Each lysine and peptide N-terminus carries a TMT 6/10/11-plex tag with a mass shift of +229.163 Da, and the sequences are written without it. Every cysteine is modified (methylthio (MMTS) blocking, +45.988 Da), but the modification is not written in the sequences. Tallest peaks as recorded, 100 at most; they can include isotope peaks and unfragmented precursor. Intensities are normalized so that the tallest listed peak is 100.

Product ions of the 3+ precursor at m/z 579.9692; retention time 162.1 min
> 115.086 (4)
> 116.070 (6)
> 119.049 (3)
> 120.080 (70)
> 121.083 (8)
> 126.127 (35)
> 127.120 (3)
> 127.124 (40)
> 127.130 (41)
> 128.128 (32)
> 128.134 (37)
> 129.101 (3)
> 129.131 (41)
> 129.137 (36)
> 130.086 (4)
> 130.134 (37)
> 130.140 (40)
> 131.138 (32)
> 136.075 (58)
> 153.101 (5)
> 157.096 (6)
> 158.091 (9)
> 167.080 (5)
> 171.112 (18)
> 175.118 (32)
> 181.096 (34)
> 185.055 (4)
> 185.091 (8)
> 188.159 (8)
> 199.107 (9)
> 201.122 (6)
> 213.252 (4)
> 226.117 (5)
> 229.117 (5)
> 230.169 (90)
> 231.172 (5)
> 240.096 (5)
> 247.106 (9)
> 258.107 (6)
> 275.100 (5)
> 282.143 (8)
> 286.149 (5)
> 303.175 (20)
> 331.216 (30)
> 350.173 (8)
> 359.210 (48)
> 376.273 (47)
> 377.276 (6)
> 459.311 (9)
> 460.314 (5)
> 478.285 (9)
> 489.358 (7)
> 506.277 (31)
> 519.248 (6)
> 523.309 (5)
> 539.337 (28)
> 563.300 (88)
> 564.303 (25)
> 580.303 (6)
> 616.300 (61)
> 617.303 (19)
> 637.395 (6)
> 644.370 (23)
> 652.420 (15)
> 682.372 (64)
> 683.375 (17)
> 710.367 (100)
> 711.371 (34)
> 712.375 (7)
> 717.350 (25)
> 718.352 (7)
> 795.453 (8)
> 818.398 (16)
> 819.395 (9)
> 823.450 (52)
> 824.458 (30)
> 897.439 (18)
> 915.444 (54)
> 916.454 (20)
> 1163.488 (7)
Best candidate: EFGFLPTTPSEQR
Assignment confidence: 0.99
Modifications: only the fixed ones
Precursor mass error: -4.5 ppm
Bond coverage: 11 of 12
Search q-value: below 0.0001
Protein match: Syntaxin-7 (Stx7, O70257)
Organism: Rattus norvegicus
Precursor neutral mass: 1736.886 Da
Residues the ladder does not order: S10-E11
Peak annotations: 120.080: F immonium, 121.083: F immonium isotope, 126.127: reporter, 127.120: reporter, 127.124: reporter, 127.130: reporter, 128.128: reporter, 128.134: reporter, 129.131: reporter, 129.137: reporter, 130.134: reporter, 130.140: reporter, 131.138: reporter, 157.096: internal PS-CO, 158.091: y1-NH3, 167.080: internal PS-H2O, 171.112: internal PT-CO, 175.118: y1, 181.096: internal PT-H2O, 185.091: internal PS, 199.107: internal PT, 230.169: cleaved tag, 231.172: cleaved tag isotope, 240.096: internal EQ-H2O, 258.107: internal EQ, 286.149: y2-NH3, 303.175: y2, 331.216: a1, 350.173: y6-H2O^2, 359.210: b1, 478.285: a2, 506.277: b2, 519.248: y4, 563.300: b3, 564.303: b3 isotope, 616.300: y5, 617.303: y5 isotope, 682.372: a4, 683.375: a4 isotope, 710.367: b4, 711.371: b4 isotope, 712.375: b4 2nd isotope, 717.350: y6, 718.352: y6 isotope, 795.453: a5, 818.398: y7, 819.395: y7 isotope, 823.450: b5, 824.458: b5 isotope, 897.439: y8-H2O, 915.444: y8, 916.454: y8 isotope

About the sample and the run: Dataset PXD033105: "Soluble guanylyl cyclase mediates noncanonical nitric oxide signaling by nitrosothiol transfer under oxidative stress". Species listed for the study: Mus musculus and Rattus norvegicus. Enzyme: trypsin. Recorded on Q Exactive HF.